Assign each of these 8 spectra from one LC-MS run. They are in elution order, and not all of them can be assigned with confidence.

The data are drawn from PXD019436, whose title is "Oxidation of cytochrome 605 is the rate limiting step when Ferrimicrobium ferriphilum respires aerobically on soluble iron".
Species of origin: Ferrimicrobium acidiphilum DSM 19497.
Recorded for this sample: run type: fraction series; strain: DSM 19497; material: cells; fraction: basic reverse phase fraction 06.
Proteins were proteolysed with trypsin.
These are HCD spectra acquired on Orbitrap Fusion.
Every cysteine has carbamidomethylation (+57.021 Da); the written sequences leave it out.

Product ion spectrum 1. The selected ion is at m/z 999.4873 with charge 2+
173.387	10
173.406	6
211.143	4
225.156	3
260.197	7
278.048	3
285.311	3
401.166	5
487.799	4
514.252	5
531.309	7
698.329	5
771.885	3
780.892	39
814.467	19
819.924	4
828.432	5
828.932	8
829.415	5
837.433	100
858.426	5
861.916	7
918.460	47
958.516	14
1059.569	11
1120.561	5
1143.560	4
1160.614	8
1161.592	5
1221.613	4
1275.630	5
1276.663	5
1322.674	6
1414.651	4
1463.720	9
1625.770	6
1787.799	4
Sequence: MLQQEFSNM[Oxidation]EVQLGSLK (55%); else none of these (45%)
Ion assignments: y2 at 260.197, y14 at 1625.770, y11 at 1221.613

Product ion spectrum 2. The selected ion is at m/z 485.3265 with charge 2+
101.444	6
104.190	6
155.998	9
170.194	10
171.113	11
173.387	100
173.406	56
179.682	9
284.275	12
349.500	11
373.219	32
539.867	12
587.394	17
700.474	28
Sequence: VAVLLVLSR (90%)
Ion assignments: y6 at 700.474, y5 at 587.394, b2 at 171.113

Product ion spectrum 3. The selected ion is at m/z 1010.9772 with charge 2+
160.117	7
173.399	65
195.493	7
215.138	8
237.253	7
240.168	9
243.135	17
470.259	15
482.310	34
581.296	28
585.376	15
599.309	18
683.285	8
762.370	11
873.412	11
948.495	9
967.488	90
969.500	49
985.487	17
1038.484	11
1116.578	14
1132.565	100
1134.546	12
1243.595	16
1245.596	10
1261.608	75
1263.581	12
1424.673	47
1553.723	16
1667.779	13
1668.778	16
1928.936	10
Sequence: none found

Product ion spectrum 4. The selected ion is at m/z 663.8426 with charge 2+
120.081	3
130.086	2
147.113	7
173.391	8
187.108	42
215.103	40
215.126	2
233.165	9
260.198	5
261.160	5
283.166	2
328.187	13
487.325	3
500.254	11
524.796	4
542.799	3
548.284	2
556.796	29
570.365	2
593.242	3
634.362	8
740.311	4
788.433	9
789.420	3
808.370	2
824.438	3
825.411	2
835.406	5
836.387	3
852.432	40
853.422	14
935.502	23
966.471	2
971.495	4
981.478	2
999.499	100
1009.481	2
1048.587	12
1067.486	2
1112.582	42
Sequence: not identified

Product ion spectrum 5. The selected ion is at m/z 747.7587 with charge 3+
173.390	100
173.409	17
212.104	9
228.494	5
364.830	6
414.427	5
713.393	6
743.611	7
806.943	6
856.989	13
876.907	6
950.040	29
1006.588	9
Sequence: ASAISVTVLNVIEGPVFRPGSK (60%); else none of these (40%)
Ion assignments: y18²⁺ at 950.040, y16²⁺ at 856.989, b3-H2O at 212.104, y19²⁺ at 1006.588

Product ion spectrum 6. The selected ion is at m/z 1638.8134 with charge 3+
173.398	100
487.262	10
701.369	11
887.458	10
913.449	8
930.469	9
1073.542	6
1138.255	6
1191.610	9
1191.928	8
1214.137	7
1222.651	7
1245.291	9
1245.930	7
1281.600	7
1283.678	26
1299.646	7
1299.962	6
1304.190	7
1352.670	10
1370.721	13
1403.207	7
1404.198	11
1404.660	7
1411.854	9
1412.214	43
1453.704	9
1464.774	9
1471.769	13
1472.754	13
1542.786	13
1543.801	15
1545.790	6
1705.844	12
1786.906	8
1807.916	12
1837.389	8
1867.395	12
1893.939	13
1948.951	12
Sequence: unknown

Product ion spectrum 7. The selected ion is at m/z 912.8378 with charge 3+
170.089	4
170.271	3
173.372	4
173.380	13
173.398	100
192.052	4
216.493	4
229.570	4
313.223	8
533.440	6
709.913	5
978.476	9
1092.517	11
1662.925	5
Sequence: IGGIPVVLAELLDAGLLNGDCLTVTGR (60%); else none of these (40%)
Ion assignments: y10 at 1092.517, y9 at 978.476

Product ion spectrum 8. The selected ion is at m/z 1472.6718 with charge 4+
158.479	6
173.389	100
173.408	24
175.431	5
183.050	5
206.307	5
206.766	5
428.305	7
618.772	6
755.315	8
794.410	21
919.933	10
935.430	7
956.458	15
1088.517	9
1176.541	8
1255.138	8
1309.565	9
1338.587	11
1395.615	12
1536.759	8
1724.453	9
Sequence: no reliable match